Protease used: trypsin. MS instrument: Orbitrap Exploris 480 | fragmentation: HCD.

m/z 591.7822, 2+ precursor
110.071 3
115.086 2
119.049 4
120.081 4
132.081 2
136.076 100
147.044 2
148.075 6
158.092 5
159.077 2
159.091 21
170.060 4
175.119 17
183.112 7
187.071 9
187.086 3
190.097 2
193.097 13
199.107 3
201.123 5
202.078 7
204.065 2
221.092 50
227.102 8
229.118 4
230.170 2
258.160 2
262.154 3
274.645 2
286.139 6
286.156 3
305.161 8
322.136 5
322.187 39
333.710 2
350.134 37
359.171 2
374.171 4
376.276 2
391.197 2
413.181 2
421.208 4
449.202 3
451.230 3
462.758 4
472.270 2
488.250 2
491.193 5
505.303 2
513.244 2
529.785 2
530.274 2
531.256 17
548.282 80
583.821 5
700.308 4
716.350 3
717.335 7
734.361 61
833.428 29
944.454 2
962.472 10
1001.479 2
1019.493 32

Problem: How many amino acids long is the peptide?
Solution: 9 residues long.

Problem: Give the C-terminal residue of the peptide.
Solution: R, arginine.

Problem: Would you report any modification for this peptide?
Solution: No modifications to list.

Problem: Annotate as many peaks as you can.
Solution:
y1 175.119
y2 322.187
y3 451.230
y4 548.282
y4^2 274.645
y5 734.361
y6 833.428
y7 962.472
y8 1019.493
b2 221.092
b3 350.134
b4 449.202
y1-NH3 158.092
y2-NH3 305.161
y4-H2O 530.274
y4-NH3 531.256
y5-H2O 716.350
y5-NH3 717.335
y5-NH3^2 359.171
y7-H2O 944.454
y8-H2O 1001.479
a2 193.097
a3 322.136
a4 421.208
internal GE-CO 159.077
internal GE 187.071
internal PE-CO 199.107
internal EV-CO 201.123
internal PE 227.102
internal EV 229.118
internal VW-CO 258.160
internal GEV 286.139
internal VW 286.156
internal PEF 374.171
internal WPE 413.181
Imm-F 120.081
Imm-Y 136.076
Imm-W 159.091

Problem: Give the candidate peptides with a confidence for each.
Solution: YGEVWPEFR (prob. 99%)

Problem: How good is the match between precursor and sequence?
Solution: Theoretical m/z 591.7826; mass error -0.6 ppm.

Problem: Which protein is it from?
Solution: Nucleotidyltransferase family protein (AOB46_09800, A0A0N0ZVP6, Chryseobacterium indologenes), residues 10 to 18 (not unique: other genes encoding it, 2).

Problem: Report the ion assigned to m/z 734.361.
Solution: What appears at m/z 734.361 is y5, namely the last 5 residues (WPEFR), charge 1+.

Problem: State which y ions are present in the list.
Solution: y1, y2, y3, y4, y5, y6, y7 and y8.